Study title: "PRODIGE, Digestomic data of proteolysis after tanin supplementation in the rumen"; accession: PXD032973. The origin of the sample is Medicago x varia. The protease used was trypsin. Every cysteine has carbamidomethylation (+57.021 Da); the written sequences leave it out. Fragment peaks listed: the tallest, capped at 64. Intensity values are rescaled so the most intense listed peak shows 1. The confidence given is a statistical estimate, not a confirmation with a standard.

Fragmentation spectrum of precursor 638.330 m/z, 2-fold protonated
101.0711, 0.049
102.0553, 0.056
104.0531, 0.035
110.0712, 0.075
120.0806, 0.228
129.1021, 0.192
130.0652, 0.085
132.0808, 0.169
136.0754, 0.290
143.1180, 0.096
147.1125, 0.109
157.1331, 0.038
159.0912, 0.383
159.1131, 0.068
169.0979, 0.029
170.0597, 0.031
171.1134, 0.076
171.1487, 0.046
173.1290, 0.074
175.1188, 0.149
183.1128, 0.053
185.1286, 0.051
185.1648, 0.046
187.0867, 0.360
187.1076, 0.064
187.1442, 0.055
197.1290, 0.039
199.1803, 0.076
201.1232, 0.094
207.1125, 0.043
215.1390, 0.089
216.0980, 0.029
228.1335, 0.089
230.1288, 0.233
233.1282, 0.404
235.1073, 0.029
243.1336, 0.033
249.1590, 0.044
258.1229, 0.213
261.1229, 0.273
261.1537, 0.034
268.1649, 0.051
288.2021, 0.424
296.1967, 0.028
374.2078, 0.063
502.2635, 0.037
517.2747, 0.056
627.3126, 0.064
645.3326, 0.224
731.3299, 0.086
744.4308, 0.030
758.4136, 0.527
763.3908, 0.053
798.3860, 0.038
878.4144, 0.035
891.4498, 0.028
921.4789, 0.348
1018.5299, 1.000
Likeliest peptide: AWPYLQNDLR
Chance of being right: 98%
PTMs: none; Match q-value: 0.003; Protein match: Oxygen-evolving enhancer protein (25499987, A0A072TJR0); Residues: 153-162; Observed mass: 1274.645 Da; Order not shown by the fragments: A1-W2, N7-D8
Assignments: {"175.1188": "y1+", "288.2021": "y2+", "517.2747": "y4+", "645.3326": "y5+", "758.4136": "y6+", "921.4789": "y7+", "1018.5299": "y8+", "258.1229": "b2+", "230.1288": "a2+", "233.1282": "int(PY-CO)", "261.1229": "int(PY)", "374.2078": "int(PYL)", "502.2635": "int(PYLQ)", "731.3299": "int(PYLQND)", "101.0711": "Q immonium", "136.0754": "Y immonium", "159.0912": "W immonium"}